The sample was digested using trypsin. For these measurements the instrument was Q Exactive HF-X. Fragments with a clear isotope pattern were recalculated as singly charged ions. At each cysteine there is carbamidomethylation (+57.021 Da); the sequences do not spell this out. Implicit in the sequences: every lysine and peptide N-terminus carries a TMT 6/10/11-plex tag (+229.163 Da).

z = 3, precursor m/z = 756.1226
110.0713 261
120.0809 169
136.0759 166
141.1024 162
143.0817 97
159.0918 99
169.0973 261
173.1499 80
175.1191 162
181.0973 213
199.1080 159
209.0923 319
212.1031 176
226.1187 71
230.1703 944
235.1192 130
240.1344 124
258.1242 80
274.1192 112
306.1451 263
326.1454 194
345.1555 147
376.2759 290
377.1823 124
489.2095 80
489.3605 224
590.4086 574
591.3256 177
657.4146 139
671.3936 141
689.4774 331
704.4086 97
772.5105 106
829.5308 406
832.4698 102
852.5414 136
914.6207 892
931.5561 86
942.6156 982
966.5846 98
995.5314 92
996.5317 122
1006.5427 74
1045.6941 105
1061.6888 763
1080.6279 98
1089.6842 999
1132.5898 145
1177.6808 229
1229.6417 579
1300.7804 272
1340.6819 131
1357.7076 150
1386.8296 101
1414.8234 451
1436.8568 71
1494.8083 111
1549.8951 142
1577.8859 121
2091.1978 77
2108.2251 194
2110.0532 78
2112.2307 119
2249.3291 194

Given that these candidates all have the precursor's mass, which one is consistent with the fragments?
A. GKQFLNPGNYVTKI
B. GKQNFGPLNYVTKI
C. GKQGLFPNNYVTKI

GKQGLFPNNYVTKI (C).

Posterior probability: 99%
Fragment annotation: y(2) (489.3605), y(3) (590.4086), y(4) (689.4774), y(5) (852.5414), y(6) (966.5846), y(7) (1080.6279), y(8) (1177.6808), b(3) (772.5105), b(4) (829.5308), b(5) (942.6156), b(6) (1089.6842), b(8) (1300.7804), b(9) (1414.8234), b(10) (1577.8859), a(5) (914.6207), a(6) (1061.6888), a(9) (1386.8296), a(10) (1549.8951), internal PNN (326.1454), internal NYV (377.1823), internal PNNY (489.2095), immonium F (120.0809), immonium Y (136.0759), cleaved tag (230.1703)